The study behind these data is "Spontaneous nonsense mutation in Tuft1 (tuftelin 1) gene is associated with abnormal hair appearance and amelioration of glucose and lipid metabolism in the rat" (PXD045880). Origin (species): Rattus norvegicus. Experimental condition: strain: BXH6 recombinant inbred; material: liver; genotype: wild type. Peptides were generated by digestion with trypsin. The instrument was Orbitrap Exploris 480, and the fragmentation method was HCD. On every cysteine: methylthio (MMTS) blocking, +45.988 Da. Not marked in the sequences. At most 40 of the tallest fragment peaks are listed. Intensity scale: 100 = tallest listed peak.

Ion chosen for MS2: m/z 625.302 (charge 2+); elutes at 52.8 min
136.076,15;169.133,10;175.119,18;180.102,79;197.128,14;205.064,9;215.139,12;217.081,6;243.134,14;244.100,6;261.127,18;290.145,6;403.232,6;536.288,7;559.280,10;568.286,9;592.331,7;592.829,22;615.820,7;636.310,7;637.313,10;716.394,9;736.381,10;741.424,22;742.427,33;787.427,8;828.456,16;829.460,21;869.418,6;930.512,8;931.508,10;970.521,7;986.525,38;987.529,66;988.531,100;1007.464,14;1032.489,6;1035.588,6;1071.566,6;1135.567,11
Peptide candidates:
#1 LECAASGPQSLK 90%
Elemental formula: C51H88N14O18S2 | Bond coverage: 3 of 11 | Measured neutral mass: 1248.589 Da | Order not shown by the fragments: L1-E2, C3-A4, S6-K12
Ion assignments: [(215.14, "a2+"), (243.13, "b2+"), (716.39, "y7+"), (787.43, "y8+"), (1007.46, "y10+")]
Probable co-eluting peptide: IM[Oxidation]GTSPLQIDR (2+), giving y1+ 175.12, b2+ 261.13, y2+ 290.15, y3+ 403.23, y6+ 741.42, y7+ 828.46, y9+ 986.53